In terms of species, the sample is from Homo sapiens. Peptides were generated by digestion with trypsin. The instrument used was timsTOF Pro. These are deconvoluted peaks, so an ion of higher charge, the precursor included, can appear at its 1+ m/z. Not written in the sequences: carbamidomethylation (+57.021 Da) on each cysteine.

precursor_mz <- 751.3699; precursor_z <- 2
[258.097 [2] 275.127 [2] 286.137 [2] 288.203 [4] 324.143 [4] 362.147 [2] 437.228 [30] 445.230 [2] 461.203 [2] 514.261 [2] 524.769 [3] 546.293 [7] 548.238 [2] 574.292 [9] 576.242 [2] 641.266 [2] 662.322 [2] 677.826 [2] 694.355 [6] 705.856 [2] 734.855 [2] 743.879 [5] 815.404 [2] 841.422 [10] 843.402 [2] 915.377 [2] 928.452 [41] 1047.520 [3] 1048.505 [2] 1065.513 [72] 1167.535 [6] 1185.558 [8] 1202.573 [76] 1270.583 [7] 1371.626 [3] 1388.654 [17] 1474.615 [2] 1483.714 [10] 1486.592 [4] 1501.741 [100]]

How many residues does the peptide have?
Length: 11 residues.

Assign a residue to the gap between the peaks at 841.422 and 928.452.
The residue matching the gap of 87.030 is serine (S), residue mass 87.032.

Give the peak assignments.
  275.127 HH internal
  288.203 y2
  437.228 b3
  461.203 WHH internal
  514.261 y4-NH3
  546.293 a4
  548.238 WHHS internal
  574.292 b4
  694.355 y5
  841.422 y6
  928.452 y7
  1065.513 y8
  1185.558 y9-NH3
  1202.573 y9
  1371.626 y10-NH3
  1388.654 y10
  1501.741 precursor

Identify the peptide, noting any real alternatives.
IWHHSFYNELR
Est. probability: 99%
Could also be: none in contention